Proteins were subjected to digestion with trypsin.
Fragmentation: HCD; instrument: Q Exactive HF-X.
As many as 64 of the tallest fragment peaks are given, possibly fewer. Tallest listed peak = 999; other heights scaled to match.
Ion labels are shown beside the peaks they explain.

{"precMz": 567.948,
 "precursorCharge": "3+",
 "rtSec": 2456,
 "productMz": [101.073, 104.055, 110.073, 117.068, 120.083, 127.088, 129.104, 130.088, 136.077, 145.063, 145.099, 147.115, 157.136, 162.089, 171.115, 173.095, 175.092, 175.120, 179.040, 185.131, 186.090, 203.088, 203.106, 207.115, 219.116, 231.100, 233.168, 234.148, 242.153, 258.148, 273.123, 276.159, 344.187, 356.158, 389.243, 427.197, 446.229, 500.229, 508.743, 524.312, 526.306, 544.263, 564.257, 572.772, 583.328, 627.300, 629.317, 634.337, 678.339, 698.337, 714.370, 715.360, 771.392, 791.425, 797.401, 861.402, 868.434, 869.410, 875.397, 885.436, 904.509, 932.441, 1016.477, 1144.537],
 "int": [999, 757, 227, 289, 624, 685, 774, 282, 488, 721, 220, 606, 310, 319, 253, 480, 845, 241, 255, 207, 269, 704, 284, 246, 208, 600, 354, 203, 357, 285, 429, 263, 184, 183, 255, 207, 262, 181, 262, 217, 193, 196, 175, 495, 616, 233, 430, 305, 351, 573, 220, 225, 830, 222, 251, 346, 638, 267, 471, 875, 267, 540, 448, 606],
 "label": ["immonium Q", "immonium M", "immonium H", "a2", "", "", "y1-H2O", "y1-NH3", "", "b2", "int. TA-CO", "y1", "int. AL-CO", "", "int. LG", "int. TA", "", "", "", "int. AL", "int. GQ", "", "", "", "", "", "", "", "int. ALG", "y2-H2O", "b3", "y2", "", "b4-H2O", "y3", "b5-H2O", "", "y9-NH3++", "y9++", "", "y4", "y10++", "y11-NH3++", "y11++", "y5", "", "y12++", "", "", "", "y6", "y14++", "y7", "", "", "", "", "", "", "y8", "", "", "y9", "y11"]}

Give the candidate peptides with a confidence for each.
SGQTALGAMNGMGHIEK
How sure: very high, 99%
Also possible: none in contention
Probably mixed in: AMAYAM(ox)FASR, 2+, precursor 567.77. Ions: y1 = 175.120, b2 = 203.088, y5 = 627.300, y6 = 698.337, y7 = 861.402, y8 = 932.441